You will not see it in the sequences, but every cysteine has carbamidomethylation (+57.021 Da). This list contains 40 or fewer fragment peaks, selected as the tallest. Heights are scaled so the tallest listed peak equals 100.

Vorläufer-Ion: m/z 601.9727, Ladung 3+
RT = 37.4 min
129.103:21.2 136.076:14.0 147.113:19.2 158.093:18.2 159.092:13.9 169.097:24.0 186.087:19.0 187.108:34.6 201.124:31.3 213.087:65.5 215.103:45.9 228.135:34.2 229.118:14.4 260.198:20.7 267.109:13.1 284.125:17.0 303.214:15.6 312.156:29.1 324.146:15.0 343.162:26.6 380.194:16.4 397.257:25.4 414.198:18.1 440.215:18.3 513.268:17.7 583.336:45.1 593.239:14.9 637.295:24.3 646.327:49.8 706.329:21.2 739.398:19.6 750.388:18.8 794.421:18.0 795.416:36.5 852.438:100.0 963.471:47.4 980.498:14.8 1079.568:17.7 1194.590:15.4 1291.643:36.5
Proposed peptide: VDINAPDVQGPDWHLK
Reliability: very strong
PTMs: none | Calculated monoisotopic mass: 1802.8951 Da | Precursor error: +0.6 ppm | Explained intensity: 84% | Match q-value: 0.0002 | Stretches of unproven order: V1-D2, I3-A5, P11-D12
Peaks accounted for:
129.103  y1-H2O
147.113  y1
158.093  internal-NA-CO
159.092  imm(W)
169.097  internal-AP
186.087  internal-NA
187.108  a2
201.124  internal-DI-CO
213.087  internal-PD
215.103  b2
228.135  internal-IN
229.118  internal-DI
260.198  y2
284.125  internal-APD
312.156  internal-PDV
324.146  internal-WH
343.162  internal-DIN
397.257  y3
414.198  internal-DINA
440.215  internal-PDVQ
513.268  b5
583.336  y4
646.327  y11 2+
795.416  y6
852.438  y7
963.471  y8-NH3
980.498  y8
1079.568  y9
1194.590  y10
1291.643  y11

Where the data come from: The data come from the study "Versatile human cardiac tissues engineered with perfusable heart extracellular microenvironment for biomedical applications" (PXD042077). The biological source of the sample is Sus scrofa domesticus. Sample conditions: material: decellularized heart extracellular matrix hydrogel. The proteins had been digested by trypsin. Peptides were fragmented with HCD and the spectra were recorded on Q Exactive HF.